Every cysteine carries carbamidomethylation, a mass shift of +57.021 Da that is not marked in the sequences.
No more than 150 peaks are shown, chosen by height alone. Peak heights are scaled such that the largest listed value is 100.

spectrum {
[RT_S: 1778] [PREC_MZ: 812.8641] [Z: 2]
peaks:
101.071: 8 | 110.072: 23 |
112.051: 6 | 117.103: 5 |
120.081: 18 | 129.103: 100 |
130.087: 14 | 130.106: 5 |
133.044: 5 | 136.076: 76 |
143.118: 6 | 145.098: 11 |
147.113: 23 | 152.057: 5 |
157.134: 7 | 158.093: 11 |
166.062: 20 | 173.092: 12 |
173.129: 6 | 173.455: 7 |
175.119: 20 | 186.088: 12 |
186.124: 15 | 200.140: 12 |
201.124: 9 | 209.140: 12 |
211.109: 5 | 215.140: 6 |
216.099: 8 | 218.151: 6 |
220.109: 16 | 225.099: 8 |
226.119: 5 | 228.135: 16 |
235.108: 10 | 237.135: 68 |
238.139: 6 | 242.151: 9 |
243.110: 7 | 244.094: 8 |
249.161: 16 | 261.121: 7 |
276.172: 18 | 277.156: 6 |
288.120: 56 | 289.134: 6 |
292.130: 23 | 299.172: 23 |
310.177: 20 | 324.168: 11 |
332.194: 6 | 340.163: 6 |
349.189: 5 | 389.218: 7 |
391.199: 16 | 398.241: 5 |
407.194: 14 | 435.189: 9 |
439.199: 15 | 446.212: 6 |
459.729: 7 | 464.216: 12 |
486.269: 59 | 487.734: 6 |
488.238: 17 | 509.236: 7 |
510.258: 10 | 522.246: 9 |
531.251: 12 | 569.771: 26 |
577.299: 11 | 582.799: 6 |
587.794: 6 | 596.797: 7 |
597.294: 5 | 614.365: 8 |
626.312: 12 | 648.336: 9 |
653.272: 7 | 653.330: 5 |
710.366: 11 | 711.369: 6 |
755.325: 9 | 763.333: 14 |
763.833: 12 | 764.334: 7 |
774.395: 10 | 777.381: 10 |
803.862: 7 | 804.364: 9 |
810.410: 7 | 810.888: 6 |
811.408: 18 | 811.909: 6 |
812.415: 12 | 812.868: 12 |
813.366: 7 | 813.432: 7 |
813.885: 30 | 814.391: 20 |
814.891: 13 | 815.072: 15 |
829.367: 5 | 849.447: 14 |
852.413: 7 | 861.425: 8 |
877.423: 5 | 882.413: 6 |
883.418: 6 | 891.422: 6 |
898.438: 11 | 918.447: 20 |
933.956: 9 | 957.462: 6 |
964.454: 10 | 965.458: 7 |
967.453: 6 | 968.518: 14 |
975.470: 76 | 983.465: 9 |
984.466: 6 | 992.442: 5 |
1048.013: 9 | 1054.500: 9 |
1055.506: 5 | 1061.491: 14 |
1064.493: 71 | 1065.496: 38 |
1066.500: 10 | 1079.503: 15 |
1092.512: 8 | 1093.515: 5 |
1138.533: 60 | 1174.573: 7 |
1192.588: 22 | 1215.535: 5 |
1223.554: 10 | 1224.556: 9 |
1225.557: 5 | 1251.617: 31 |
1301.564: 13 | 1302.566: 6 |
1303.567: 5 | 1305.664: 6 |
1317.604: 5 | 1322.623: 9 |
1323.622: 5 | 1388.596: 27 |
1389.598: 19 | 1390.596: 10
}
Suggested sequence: VHSSCATGDIFGSMR
Chance of being right: 99%
Theoretical neutral mass: 1623.7134 Da
Mass error: +0.2 ppm
Intensity explained: 19%
Bonds covered: 8 of 14
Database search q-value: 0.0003
Order not shown by the fragments: S4-C5, G8-D9, I10-M14
Peak labels:
y_1	175.119
y_6	710.366
y_8	882.413
y_9	983.465
y_10	1054.500
y_12	1301.564
y_13	1388.596
y_14²⁺	763.333
b_2	237.135
b_3	324.168
y_1-NH3	158.093
y_2-NH3	289.134
a_2	209.140
prec-H2O²⁺	803.862
prec²⁺	812.868
imm(H)	110.072
imm(F)	120.081
imm(C(cam))	133.044
b_2 iso1	238.139
y_6 iso1	711.369
y_14²⁺ iso1	763.833
y_14²⁺ iso2	764.334
prec-H2O²⁺ iso1	804.364
prec²⁺ iso1	813.366
y_8 iso1	883.418
y_9 iso1	984.466
y_10 iso1	1055.506
y_12 iso1	1302.566
y_12 iso2	1303.567
y_13 iso1	1389.598
y_13 iso2	1390.596

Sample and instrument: Sample conditions: organism: mouse cecal microbiota; treatment: 100% U-13C glucose labelling; medium: deoxygenated M9 medium with 0.3 g/L sodium thioglycolate; setting: anaerobic incubation. The digestion used trypsin. Acquisition details: instrument Orbitrap Fusion Lumos, fragmentation HCD.